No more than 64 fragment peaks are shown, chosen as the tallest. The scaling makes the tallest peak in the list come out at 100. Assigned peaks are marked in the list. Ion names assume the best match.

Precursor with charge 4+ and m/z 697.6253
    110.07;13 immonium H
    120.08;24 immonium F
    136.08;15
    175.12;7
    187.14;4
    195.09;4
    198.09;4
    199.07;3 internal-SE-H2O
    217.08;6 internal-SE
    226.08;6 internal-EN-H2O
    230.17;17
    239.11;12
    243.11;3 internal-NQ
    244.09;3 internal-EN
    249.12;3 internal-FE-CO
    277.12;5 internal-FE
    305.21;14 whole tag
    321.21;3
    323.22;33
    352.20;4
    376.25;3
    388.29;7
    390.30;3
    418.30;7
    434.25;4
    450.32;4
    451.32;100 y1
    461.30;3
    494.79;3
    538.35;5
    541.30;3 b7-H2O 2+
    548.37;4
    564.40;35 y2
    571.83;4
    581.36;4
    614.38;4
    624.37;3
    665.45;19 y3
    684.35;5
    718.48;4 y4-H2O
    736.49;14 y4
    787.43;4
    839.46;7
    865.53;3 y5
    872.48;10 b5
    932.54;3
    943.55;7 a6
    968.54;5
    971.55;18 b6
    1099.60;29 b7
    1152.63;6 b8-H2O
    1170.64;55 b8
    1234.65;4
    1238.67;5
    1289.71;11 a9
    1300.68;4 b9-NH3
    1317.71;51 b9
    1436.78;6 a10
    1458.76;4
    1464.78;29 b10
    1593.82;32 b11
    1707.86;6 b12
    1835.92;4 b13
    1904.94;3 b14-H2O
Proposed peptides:
  [TMTpro]-THLSEVQAFFENQSEATLK[TMTpro] - confident
Elemental formula: C112[13C]14H197N27[15N]4O39; Monoisotopic mass: 2786.4736 Da; Matched intensity: 73%; Bonds covered: 14 of 18; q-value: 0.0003; From protein: Leucyl-cystinyl aminopeptidase (Lnpep, Q8C129); Protein positions: 978-996; Organism: Mus musculus; Neutral mass: 2786.472 Da; Residues whose order the peaks leave open: T1-E5

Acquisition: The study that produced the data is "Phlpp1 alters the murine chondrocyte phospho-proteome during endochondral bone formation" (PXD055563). Sample source (organism): Mus musculus. Proteins were subjected to digestion with trypsin. Data were collected on Orbitrap Fusion Lumos.